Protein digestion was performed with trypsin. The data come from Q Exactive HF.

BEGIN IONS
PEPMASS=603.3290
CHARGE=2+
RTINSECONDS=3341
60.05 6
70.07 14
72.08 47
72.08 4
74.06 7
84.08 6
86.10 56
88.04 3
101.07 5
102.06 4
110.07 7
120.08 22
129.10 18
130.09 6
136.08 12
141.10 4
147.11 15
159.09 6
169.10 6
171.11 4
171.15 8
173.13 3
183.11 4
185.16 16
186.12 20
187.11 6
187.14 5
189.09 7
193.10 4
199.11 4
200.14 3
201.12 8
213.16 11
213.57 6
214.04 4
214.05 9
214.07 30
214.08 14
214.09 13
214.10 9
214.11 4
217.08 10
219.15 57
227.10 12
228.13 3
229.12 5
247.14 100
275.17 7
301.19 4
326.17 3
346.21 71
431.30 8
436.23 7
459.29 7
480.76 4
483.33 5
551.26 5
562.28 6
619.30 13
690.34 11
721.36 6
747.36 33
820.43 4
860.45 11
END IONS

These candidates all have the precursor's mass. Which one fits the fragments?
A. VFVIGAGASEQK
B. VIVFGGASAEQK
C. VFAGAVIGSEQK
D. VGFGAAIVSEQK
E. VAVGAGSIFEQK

Option A, VFVIGAGASEQK. Matched b and y ions per candidate: 10 for A, 7 for B, 3 for C, 2 for D and 3 for E.

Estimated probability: 99%
Peak assignments:
- S immonium, 60.05
- V immonium, 72.08
- K-NH3 immonium, 84.08
- L/I immonium, 86.10
- Q immonium, 101.07
- E immonium, 102.06
- F immonium, 120.08
- y1-H2O, 129.10
- y1-NH3, 130.09
- y1, 147.11
- internal IG, 171.11
- internal VI-CO, 185.16
- internal SE-CO, 189.09
- internal VI, 213.16
- internal SE, 217.08
- a2, 219.15
- b2, 247.14
- y2, 275.17
- b3, 346.21
- a4, 431.30
- b4, 459.29
- y5, 562.28
- y6, 619.30
- y7, 690.34
- y8, 747.36
- y9, 860.45